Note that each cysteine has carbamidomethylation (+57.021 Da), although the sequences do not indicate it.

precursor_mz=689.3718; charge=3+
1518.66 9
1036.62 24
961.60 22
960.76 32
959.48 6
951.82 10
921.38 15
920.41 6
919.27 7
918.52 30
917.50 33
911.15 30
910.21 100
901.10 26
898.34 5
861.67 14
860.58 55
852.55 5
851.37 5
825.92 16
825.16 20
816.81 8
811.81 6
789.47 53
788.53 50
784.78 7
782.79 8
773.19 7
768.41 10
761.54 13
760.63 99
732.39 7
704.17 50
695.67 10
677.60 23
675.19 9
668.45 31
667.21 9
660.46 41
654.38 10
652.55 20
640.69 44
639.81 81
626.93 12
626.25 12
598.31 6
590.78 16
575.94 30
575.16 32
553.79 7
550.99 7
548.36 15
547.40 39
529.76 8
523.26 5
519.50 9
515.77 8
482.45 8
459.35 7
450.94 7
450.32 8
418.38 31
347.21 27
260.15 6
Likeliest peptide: IIVHLSEEDLEGALEAVTK [near certain, 99%]
Chemical formula: C91H152N22O32
Precursor error: -0.4 ppm
Share of listed intensity explained: 60%
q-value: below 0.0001
Protein: Probable tRNA sulfurtransferase (thiI, A0AAC9QXX2)
Species: Eubacterium limosum
Precursor neutral mass: 2065.094 Da
Peak identities: 347.21 -> y3 | 418.38 -> y4 | 547.40 -> y5 | 660.46 -> y6 | 788.53 -> y8 | 917.50 -> y9 | 459.35 -> y9++ | 515.77 -> y10++ | 1036.62 -> b9 | 639.81 -> b11++ | 668.45 -> b12++ | 704.17 -> b13++ | 760.63 -> b14++ | 825.16 -> b15++ | 860.58 -> b16++ | 910.21 -> b17++ | 960.76 -> b18++ | 450.32 -> y9-H2O++ | 901.10 -> b17-H2O++ | 951.82 -> b18-H2O++ | 575.16 -> b10++ or y16-H2O+++ | 548.36 -> y5 isotope

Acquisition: Sample: Eubacterium limosum. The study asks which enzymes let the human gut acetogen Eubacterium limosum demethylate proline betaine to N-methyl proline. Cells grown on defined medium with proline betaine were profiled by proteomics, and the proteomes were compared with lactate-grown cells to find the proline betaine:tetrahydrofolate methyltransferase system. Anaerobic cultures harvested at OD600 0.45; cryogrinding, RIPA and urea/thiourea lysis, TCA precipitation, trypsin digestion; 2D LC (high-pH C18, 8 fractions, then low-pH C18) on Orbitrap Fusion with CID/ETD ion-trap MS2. Conditions of this sample: strain: ATCC 8486; material: cells; medium: defined medium with 50 mM proline betaine; treatment: growth substrate proline betaine. The digesting enzyme was trypsin. Measurements were performed with Orbitrap Fusion as the instrument. MS2 resolution: low (0.5 m/z tolerance).